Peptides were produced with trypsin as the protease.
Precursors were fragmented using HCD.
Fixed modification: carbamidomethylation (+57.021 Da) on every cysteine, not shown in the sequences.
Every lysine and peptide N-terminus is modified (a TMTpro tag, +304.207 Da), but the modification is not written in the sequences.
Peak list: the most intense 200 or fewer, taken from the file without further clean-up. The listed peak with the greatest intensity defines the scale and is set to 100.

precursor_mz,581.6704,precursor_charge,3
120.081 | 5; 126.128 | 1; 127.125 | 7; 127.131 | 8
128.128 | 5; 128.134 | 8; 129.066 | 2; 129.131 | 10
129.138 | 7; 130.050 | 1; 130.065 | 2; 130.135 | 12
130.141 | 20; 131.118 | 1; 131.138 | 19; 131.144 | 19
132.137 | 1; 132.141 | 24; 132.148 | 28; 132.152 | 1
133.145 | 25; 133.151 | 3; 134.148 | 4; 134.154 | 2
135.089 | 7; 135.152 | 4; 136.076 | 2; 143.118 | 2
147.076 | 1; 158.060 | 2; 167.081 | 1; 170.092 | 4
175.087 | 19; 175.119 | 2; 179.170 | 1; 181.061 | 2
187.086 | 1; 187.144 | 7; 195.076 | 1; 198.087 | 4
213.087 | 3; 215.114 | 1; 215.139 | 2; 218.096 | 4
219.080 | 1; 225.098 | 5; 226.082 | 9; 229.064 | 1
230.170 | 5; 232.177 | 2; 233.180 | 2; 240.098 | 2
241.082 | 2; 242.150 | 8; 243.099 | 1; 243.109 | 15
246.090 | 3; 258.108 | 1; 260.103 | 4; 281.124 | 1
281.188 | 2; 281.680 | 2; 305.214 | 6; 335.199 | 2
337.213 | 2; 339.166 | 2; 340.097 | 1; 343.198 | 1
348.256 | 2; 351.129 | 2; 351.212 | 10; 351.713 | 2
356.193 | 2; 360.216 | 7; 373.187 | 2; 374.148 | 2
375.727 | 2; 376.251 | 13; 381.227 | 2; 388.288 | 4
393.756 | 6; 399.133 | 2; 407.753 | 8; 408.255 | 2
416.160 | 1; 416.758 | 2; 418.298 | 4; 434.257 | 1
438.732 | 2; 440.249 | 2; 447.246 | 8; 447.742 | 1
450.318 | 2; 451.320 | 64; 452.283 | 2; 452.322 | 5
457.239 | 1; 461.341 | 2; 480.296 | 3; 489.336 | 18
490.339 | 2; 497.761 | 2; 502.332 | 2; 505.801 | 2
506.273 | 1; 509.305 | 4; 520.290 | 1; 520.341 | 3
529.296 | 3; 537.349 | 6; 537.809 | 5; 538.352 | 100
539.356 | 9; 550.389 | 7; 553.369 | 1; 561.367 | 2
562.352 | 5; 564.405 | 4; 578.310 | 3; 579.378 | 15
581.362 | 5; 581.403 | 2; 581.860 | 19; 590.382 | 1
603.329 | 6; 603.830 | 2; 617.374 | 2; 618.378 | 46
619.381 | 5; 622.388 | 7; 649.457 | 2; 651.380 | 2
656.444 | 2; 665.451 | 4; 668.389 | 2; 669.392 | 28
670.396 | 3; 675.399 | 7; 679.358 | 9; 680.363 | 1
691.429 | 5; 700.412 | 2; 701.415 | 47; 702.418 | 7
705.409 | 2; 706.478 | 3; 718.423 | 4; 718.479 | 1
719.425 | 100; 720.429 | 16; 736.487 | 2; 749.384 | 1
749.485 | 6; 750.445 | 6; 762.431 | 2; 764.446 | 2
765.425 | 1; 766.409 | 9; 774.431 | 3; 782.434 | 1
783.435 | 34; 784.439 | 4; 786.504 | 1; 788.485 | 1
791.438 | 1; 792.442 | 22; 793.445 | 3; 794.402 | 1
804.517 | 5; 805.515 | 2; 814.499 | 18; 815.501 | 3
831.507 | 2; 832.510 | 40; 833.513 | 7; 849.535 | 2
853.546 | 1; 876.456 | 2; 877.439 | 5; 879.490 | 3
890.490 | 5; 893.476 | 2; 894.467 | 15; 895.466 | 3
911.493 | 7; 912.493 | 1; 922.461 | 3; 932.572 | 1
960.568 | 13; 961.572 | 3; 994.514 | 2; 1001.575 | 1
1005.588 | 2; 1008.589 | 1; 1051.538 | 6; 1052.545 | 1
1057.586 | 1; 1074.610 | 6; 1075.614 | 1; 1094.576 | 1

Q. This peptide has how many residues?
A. The peptide has 10 residues.

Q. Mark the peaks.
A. y1 at 451.32 | y2 at 538.35 | y3 at 669.39 | y3^2+ at 335.20 | y4 at 783.44 | y5 at 911.49 | b1 at 376.25 | b2 at 489.34 | b3 at 618.38 | b4 at 719.43 | b5 at 832.51 | b6 at 960.57 | b7 at 1074.61 | y2-H2O at 520.34 | y3-H2O at 651.38 | y4-H2O at 765.43 | y4-NH3 at 766.41 | y5-H2O at 893.48 | y5-NH3 at 894.47 | y5-H2O^2+ at 447.25 | y5-NH3^2+ at 447.74 | b4-H2O at 701.42 | b5-H2O at 814.50 | b7-NH3 at 1057.59 | a1 at 348.26 | a2 at 461.34 | a3 at 590.38 | a4 at 691.43 | a5 at 804.52 | a6 at 932.57 | internal TI-CO at 187.14 | internal QN-CO at 215.11 | internal TI at 215.14 | internal NM-CO at 218.10 | internal MS at 219.08 | internal IQ at 242.15 | internal QN at 243.11 | internal NM at 246.09 | internal TIQ at 343.20 | internal IQN at 356.19 | internal QNM at 374.15 | internal TIQN at 457.24 | tag ion at 305.21 | reporter at 126.13 | reporter at 127.13 | reporter at 127.13 | reporter at 128.13 | reporter at 128.13 | reporter at 129.13 | reporter at 129.14 | reporter at 130.14 | reporter at 130.14 | reporter at 131.14 | reporter at 131.14 | reporter at 132.14 | reporter at 132.14 | reporter at 132.15 | reporter at 132.15 | reporter at 133.15 | reporter at 133.15 | reporter at 134.15 | reporter at 134.15 | reporter at 135.15 | y1 M+1 at 452.32 | b2 M+1 at 490.34 | y2 M+1 at 539.36 | b3 M+1 at 619.38 | y3 M+1 at 670.40 | b4-H2O M+1 at 702.42 | b4 M+1 at 720.43 | y4 M+1 at 784.44 | a5 M+1 at 805.52 | b5-H2O M+1 at 815.50 | b5 M+1 at 833.51 | y5-NH3 M+1 at 895.47 | y5 M+1 at 912.49 | b6 M+1 at 961.57 | b7 M+1 at 1075.61

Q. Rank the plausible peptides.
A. ALETIQNMSK (prob. 99%)